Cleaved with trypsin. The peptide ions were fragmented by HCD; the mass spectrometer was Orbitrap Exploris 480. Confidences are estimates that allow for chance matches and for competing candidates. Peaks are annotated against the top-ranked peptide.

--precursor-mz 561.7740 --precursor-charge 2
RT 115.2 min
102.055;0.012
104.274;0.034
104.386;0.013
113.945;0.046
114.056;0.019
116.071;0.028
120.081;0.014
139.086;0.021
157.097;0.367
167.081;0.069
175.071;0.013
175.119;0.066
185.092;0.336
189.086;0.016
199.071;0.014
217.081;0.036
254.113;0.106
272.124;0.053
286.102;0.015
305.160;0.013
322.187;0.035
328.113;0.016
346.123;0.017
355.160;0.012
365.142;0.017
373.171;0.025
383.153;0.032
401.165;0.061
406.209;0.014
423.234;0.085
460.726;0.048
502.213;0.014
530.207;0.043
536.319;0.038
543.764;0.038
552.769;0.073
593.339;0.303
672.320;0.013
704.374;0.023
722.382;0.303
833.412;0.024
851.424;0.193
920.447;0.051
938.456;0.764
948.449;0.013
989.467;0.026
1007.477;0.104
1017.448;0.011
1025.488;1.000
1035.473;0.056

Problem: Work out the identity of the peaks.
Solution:
- y(1)+ +R, 175.119
- y(2)+ +F, 322.187
- y(3)+ +T, 423.234
- y(4)+ +L, 536.319
- y(5)+ +G, 593.339
- y(6)+ +E, 722.382
- y(7)+ +E, 851.424
- y(8)+ +S, 938.456
- y(9)+ +S, 1025.488
- b(2)+ +PS, 185.092
- b(3)+ +S, 272.124
- b(4)+ +E, 401.165
- b(5)+ +E, 530.207
- y(2)-NH3+, 305.160
- y(3)-NH3+, 406.209
- y(6)-H2O+, 704.374
- y(7)-H2O+, 833.412
- y(8)-H2O+, 920.447
- y(8)-H2O++, 460.726
- y(9)-H2O+, 1007.477
- b(2)-H2O+, 167.081
- b(3)-H2O+, 254.113
- b(4)-H2O+, 383.153
- a(2)+, 157.097
- a(4)+, 373.171
- a(5)+, 502.213
- prec-H2O++, 552.769
- SS internal, 175.071
- SE-CO internal, 189.086
- SE-H2O internal, 199.071
- SE internal, 217.081
- SEE-H2O internal, 328.113
- SEE internal, 346.123
- imm(E), 102.055
- imm(F), 120.081

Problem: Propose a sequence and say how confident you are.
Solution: PSSEEGLTFR (99%)

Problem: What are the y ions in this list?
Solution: y1, y2, y3, y4, y5, y6, y7, y8 and y9.